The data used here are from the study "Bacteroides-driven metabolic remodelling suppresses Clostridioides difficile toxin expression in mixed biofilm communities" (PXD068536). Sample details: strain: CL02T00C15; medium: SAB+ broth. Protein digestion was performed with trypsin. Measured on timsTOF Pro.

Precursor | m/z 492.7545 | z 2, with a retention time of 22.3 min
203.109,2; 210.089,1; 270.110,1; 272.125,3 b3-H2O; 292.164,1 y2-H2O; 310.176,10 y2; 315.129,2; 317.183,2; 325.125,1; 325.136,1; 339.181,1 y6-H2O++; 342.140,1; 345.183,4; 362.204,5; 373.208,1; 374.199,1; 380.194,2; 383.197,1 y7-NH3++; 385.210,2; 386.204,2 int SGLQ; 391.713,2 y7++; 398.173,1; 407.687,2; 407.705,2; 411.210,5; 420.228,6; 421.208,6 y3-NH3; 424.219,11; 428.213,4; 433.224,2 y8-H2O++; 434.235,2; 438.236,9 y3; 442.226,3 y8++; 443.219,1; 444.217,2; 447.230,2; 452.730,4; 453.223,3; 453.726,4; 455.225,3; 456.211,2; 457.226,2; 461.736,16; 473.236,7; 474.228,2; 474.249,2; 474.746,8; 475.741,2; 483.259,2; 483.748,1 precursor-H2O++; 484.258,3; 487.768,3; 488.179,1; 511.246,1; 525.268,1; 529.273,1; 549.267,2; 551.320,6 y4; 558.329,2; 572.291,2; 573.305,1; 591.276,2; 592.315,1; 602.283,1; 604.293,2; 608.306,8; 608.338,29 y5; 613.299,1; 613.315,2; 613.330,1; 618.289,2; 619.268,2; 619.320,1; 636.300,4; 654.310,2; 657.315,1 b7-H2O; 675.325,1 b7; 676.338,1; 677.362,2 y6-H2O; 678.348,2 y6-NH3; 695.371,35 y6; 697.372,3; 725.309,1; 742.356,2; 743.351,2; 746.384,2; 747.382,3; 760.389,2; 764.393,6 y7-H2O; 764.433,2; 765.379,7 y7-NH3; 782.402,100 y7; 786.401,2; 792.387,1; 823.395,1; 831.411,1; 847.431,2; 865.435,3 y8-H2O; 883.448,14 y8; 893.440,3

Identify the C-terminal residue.
It is lysine (K).

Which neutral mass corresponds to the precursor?
Multiplying (m/z − 1.00728) by 2 gives a neutral mass of 983.494 Da.

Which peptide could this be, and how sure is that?
TTSSGLQYK - 0.99